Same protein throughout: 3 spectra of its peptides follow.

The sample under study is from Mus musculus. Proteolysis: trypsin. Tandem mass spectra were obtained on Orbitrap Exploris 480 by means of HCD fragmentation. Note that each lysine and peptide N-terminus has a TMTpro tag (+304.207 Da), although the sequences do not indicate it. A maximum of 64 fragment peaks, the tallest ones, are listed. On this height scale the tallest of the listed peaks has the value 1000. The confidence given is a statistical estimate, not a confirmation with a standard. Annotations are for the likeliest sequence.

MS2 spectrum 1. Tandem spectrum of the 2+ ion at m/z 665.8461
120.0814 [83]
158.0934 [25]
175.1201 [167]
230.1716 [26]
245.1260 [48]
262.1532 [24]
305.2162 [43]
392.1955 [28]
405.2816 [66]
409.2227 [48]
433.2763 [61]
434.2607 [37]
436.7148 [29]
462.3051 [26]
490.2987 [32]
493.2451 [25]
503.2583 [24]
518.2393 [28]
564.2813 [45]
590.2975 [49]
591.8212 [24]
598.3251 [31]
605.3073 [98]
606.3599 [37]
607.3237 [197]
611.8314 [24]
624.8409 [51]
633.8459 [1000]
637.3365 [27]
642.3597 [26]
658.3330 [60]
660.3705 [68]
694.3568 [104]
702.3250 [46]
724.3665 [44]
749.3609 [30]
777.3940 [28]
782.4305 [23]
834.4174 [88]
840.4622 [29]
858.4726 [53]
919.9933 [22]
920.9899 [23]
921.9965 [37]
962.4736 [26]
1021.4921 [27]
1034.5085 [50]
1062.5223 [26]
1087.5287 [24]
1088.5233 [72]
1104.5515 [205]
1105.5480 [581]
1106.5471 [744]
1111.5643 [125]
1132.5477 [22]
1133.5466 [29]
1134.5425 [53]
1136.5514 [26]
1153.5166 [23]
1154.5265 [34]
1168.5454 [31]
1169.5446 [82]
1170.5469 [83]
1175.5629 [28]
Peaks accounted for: 175.12 y1 +R, 262.15 y2 +S, 409.22 y3 +F, 607.32 y5 +PT, 694.36 y6 +S, 433.28 b1 +Q, 490.30 b2 +G, 637.34 b3 +M[Oxidation], 724.37 b4 +S, 158.09 y1-NH3, 245.13 y2-NH3, 392.20 y3-NH3, 493.25 y4-NH3, 590.30 y5-NH3, 777.39 y7-CH4SO, 834.42 y8-CH4SO, 660.37 b4-CH4SO, 858.47 b6-CH4SO, 405.28 a1, 462.31 a2, 633.85 parent-CH4SO(2+), 120.08 imm F, 305.22 cleaved tag
Proposed peptides:
* QGM[Oxidation]SPTFSR	99%

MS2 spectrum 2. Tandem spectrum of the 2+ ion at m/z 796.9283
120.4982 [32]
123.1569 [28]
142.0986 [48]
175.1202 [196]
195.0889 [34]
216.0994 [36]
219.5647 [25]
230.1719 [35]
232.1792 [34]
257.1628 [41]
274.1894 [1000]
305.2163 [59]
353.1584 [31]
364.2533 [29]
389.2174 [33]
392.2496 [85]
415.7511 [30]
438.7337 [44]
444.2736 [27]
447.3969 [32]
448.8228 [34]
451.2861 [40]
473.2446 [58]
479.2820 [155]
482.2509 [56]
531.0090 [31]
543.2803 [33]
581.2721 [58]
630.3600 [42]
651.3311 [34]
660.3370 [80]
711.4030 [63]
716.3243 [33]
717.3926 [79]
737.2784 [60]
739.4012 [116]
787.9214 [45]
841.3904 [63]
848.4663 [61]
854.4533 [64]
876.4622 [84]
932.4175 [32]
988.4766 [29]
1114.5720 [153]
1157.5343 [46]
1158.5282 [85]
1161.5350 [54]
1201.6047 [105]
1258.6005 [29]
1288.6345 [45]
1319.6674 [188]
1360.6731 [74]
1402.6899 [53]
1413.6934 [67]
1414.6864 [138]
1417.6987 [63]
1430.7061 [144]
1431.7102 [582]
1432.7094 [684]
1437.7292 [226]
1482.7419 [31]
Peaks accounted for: 175.12 y1 +R, 274.19 y2 +V, 389.22 y3 +D, 630.36 y5 +QL, 717.39 y6 +S, 854.45 y7 +H, 1114.57 y9 +PY, 1201.60 y10 +S, 392.25 b1 +S, 479.28 b2 +S, 739.40 b4 +PY, 876.46 b5 +H, 438.73 b5(2+), 482.25 b6(2+) +S, 1319.67 b9 +QLD, 660.34 b9(2+), 257.16 y2-NH3, 473.24 b6-H2O(2+), 651.33 b9-H2O(2+), 364.25 a1, 451.29 a2, 711.40 a4, 848.47 a5, 787.92 parent-H2O(2+), 216.10 internal-SQ, 353.16 internal-HSQ, 305.22 cleaved tag
Proposed peptides:
* SSPYHSQLDVR	99%

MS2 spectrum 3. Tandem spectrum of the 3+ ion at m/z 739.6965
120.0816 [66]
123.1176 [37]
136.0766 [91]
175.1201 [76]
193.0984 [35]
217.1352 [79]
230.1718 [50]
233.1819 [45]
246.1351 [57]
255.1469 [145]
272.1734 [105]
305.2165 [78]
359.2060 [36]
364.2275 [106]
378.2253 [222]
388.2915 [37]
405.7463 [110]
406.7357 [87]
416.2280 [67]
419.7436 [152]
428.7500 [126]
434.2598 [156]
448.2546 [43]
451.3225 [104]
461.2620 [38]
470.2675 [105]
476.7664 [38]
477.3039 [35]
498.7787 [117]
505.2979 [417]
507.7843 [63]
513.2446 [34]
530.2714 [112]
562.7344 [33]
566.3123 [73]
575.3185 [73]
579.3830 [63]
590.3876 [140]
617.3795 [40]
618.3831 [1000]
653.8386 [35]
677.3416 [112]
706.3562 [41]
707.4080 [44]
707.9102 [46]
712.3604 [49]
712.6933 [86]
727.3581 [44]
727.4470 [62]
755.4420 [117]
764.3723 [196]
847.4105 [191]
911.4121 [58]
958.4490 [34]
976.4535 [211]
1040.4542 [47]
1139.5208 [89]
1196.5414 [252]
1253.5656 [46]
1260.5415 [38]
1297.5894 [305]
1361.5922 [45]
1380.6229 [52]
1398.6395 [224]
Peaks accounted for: 175.12 y1 +R, 272.17 y2 +P, 359.21 y3 +S, 416.23 y4 +G, 530.27 y5 +N, 677.34 y6 +F, 764.37 y7 +S, 911.41 y8 +M[Oxidation], 1040.45 y9 +E, 1260.54 y11 +GY, 1361.59 y12 +T, 434.26 b1 +E, 505.30 b2 +A, 618.38 b3 +L, 755.44 b4 +H, 378.23 b4(2+), 428.75 b5(2+) +T, 507.78 b7(2+) +TG, 653.84 b9(2+) +YE, 727.36 b10(2+) +M[Oxidation], 255.15 y2-NH3, 513.24 y5-NH3, 847.41 y8-CH4SO, 976.45 y9-CH4SO, 1139.52 y10-CH4SO, 1196.54 y11-CH4SO, 1297.59 y12-CH4SO, 1398.64 y13-CH4SO, 419.74 b5-H2O(2+), 470.27 b6-H2O(2+), 498.78 b7-H2O(2+), 477.30 a2, 590.39 a3, 727.45 a4, 120.08 imm F, 136.08 imm Y, 305.22 cleaved tag
Proposed peptides:
* EALHTTGYEM[Oxidation]SFNGSPR	99%

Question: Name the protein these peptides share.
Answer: Actin-binding LIM protein 3 (Ablim3, Q69ZX8).

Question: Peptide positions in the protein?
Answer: QGMSPTFSR (385-393), SSPYHSQLDVR (407-417), EALHTTGYEMSFNGSPR (552-568).

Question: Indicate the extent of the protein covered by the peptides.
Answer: They cover 37 of 682 residues (5%).